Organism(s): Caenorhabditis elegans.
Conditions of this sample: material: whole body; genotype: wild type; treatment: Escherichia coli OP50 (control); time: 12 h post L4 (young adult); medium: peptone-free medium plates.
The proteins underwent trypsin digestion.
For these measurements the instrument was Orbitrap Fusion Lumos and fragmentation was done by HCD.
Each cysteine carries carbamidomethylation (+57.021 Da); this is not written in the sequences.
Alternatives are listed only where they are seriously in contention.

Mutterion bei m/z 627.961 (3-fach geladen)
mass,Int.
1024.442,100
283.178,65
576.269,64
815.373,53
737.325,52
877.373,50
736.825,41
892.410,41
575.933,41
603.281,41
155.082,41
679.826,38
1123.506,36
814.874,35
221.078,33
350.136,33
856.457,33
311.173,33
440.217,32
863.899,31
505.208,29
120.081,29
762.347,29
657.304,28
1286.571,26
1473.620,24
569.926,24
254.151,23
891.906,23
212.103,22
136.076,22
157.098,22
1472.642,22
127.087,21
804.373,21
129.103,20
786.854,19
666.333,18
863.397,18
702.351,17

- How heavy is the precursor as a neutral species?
  1880.861 Da, calculated as (m/z − 1.00728) × 3.

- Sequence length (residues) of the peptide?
  It has 17 residues.

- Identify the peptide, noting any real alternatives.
  VGPGVGEYVFDKEHFSD 99%

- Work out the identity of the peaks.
  imm. F (120.08) | internal GP-CO (127.09) | a2+ (129.10) | imm. Y (136.08) | internal GP (155.08) | b2+ (157.10) | internal GPG (212.10) | y2+ (221.08) | b3+ (254.15) | a4+ (283.18) | b4+ (311.17) | y3-H2O+ (350.14) | internal PGVGE (440.22) | y4+ (505.21) | y15+++ (575.93) | y15+++ iso1 (576.27) | internal PGVGEY (603.28) | y12++ (736.83) | y12++ iso1 (737.33) | y6+ (762.35) | y14++ (814.87) | y14++ iso1 (815.37) | y15++ (863.40) | y15++ iso1 (863.90) | y7+ (877.37) | y16++ (891.91) | y16++ iso1 (892.41) | y8+ (1024.44) | y9+ (1123.51) | y10+ (1286.57) | y12+ (1472.64)